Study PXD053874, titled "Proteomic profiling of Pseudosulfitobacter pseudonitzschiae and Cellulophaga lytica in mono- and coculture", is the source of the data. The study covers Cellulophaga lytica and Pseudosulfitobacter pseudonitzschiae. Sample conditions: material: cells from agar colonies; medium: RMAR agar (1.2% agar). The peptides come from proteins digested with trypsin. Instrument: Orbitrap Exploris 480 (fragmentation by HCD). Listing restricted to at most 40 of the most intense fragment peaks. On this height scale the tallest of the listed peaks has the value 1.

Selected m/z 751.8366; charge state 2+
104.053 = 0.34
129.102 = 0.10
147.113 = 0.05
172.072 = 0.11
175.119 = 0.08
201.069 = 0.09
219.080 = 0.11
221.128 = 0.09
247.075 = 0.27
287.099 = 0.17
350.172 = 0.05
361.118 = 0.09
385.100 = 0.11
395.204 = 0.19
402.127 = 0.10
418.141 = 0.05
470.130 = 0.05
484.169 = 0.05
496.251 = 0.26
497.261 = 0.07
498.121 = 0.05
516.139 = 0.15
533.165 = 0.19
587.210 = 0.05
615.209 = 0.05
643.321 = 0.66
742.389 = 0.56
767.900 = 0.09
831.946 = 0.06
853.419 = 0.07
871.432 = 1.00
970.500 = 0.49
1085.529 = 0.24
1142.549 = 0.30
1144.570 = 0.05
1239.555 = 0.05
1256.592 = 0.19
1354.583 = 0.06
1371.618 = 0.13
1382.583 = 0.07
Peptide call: MDNGDVEVFTGYR (prob. 0.99)
PTMs: none | Mass error: +5.3 ppm | Cleavages seen: 11 of 12 | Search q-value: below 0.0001 | Neutral mass: 1501.659 Da | Residues the ladder does not order: G11-Y12
Annotated peaks: y(7) 871.43 | y(5) 643.32 | y(6) 742.39 | y(8) 970.50 | immonium M 104.05 | y(10) 1142.55 | b(2) 247.08 | y(4) 496.25 | y(9) 1085.53 | b(5) 533.17 | y(3) 395.20 | y(11) 1256.59 | int. DNG 287.10 | b(5)-NH3 516.14 | y(12) 1371.62 | int. NG 172.07 | a(2) 219.08 | int. DNGD 402.13 | b(3) 361.12 | y(1) 175.12 | y(7)-H2O 853.42 | y(12)-NH3 1354.58 | b(6)-NH3 615.21 | y(11)-NH3 1239.56 | b(4) 418.14